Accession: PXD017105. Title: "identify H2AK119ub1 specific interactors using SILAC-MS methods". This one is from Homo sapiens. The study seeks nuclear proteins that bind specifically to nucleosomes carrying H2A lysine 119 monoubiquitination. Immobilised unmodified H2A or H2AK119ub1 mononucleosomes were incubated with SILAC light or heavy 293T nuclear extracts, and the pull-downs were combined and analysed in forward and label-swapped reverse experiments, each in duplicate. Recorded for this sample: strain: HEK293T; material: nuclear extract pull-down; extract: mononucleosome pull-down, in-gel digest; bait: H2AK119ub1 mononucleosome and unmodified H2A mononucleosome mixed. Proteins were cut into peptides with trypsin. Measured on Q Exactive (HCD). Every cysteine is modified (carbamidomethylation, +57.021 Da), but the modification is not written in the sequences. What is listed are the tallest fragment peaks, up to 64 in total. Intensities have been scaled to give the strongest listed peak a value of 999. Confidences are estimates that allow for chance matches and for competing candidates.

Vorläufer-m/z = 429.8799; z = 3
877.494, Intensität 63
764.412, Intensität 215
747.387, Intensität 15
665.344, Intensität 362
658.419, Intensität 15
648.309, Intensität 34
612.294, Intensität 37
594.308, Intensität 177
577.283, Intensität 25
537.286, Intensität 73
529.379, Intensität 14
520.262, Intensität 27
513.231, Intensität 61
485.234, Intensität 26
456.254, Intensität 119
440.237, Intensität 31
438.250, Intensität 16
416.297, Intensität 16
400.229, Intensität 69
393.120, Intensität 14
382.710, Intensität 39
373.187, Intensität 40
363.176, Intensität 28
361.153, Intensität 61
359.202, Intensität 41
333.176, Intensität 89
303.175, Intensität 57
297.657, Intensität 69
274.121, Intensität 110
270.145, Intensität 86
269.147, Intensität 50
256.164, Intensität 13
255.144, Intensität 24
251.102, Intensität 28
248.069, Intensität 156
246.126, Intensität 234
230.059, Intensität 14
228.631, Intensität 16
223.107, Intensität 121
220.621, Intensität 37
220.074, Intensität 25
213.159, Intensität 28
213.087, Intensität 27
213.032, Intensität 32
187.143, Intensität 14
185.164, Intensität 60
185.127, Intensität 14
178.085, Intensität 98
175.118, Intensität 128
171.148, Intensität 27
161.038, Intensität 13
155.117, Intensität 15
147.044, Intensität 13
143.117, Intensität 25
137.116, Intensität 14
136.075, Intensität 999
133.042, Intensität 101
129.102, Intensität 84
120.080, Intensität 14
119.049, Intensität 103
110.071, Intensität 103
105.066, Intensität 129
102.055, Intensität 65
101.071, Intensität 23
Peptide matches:
  YSCLVAGPHQR, probability 99%
Explained intensity: 74% | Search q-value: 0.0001 | Source protein: DNA-directed RNA polymerase I subunit RPA43 (POLR1F, Q3B726)
Fragment assignments:
877.494, Intensität 63 y(8)
764.412, Intensität 215 y(7)
747.387, Intensität 15 y(7)-NH3
665.344, Intensität 362 y(6)
658.419, Intensität 15 unassigned
648.309, Intensität 34 unassigned
612.294, Intensität 37 unassigned
594.308, Intensität 177 y(5)
577.283, Intensität 25 y(5)-NH3
537.286, Intensität 73 y(4)
529.379, Intensität 14 unassigned
520.262, Intensität 27 y(4)-NH3
513.231, Intensität 61 unassigned
485.234, Intensität 26 unassigned
456.254, Intensität 119 unassigned
440.237, Intensität 31 y(3)
438.250, Intensität 16 unassigned
416.297, Intensität 16 unassigned
400.229, Intensität 69 unassigned
393.120, Intensität 14 b(3)-H2O
382.710, Intensität 39 y(7)^2+
373.187, Intensität 40 internal CLV
363.176, Intensität 28 internal PHQ
361.153, Intensität 61 internal SCL
359.202, Intensität 41 unassigned
333.176, Intensität 89 y(6)^2+
303.175, Intensität 57 y(2)
297.657, Intensität 69 y(5)^2+
274.121, Intensität 110 internal CL
270.145, Intensität 86 unassigned
269.147, Intensität 50 y(4)^2+
256.164, Intensität 13 unassigned
255.144, Intensität 24 unassigned
251.102, Intensität 28 b(2)
248.069, Intensität 156 internal SC
246.126, Intensität 234 internal CL-CO
230.059, Intensität 14 internal SC-H2O
228.631, Intensität 16 unassigned
223.107, Intensität 121 a(2)
220.621, Intensität 37 y(3)^2+
220.074, Intensität 25 internal SC-CO
213.159, Intensität 28 internal LV
213.087, Intensität 27 unassigned
213.032, Intensität 32 unassigned
187.143, Intensität 14 unassigned
185.164, Intensität 60 internal LV-CO
185.127, Intensität 14 unassigned
178.085, Intensität 98 unassigned
175.118, Intensität 128 y(1)
171.148, Intensität 27 unassigned
161.038, Intensität 13 unassigned
155.117, Intensität 15 unassigned
147.044, Intensität 13 unassigned
143.117, Intensität 25 unassigned
137.116, Intensität 14 unassigned
136.075, Intensität 999 immonium Y
133.042, Intensität 101 immonium C(cam)
129.102, Intensität 84 unassigned
120.080, Intensität 14 unassigned
119.049, Intensität 103 unassigned
110.071, Intensität 103 immonium H
105.066, Intensität 129 unassigned
102.055, Intensität 65 unassigned
101.071, Intensität 23 immonium Q